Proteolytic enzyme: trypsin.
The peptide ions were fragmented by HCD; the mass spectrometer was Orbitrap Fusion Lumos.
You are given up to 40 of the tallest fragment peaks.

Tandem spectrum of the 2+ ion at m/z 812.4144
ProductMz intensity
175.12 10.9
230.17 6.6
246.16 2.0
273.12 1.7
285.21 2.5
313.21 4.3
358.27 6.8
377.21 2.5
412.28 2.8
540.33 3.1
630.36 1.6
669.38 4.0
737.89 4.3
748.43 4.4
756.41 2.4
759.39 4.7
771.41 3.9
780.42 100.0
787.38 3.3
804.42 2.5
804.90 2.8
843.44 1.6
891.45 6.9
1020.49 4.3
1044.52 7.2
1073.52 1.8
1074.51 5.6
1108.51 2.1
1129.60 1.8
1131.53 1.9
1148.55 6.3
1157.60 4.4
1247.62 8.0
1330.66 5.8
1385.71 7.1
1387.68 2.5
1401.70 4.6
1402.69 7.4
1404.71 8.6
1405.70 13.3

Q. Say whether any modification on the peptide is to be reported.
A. Yes, this peptide carries a TMT 6/10/11-plex tag on the N-terminus and oxidation on M1.

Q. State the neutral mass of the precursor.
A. The calculation (m/z − 1.00728) × 2 returns 1622.814 Da.

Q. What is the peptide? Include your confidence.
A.
* [TMT6plex]-M[Oxidation]VQESSSGGLLDR (prob. 0.99)

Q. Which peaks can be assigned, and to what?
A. precursor-CH4SO^2+ at 780.42 | y1 at 175.12 | y12 at 1247.62 | b9-CH4SO at 1044.52 | b12-CH4SO at 1385.71 | y9 at 891.45 | cleaved tag at 230.17 | y11 at 1148.55 | b10-CH4SO at 1157.60 | y10 at 1020.49 | b4-CH4SO at 669.38 | b3-CH4SO at 540.33 | b2-CH4SO at 412.28 | y8 at 804.42 | b1 at 377.21 | b5-CH4SO at 756.41 | b9 at 1108.51 | y11-NH3 at 1131.53 | y2-NH3 at 273.12 | b6-CH4SO at 843.44 | y6 at 630.36

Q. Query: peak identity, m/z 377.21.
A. That's b1 at m/z 377.21, in other words the first residue (M), charge 1+.

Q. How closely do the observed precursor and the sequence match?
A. Theoretical m/z 812.4141; mass error +0.4 ppm.